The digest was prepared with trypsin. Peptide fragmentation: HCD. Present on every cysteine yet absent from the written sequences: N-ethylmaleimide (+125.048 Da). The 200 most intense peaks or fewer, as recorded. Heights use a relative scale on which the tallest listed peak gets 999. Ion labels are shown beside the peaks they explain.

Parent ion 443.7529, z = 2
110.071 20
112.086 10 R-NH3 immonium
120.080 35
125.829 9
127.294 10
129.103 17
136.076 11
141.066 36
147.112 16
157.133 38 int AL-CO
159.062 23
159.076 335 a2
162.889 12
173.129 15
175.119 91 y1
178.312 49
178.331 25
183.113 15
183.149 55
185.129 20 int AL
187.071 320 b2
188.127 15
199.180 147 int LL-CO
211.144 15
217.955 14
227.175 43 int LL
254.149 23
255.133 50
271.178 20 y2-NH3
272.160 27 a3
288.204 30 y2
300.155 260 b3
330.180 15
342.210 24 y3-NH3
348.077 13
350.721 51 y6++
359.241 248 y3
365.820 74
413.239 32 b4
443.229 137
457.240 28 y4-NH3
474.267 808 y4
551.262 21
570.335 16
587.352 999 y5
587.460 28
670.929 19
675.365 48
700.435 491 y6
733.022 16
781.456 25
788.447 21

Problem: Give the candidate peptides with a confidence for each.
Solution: DALLDALR 99%

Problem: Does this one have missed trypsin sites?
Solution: None were missed.

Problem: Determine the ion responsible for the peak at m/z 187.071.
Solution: At m/z 187.071: b2, corresponding to the first 2 residues (DA), charge 1+.

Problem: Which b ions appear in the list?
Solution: b2, b3 and b4.

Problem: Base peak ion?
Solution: The ion at m/z 587.352 is y5, corresponding to the last 5 residues (LDALR), charge 1+.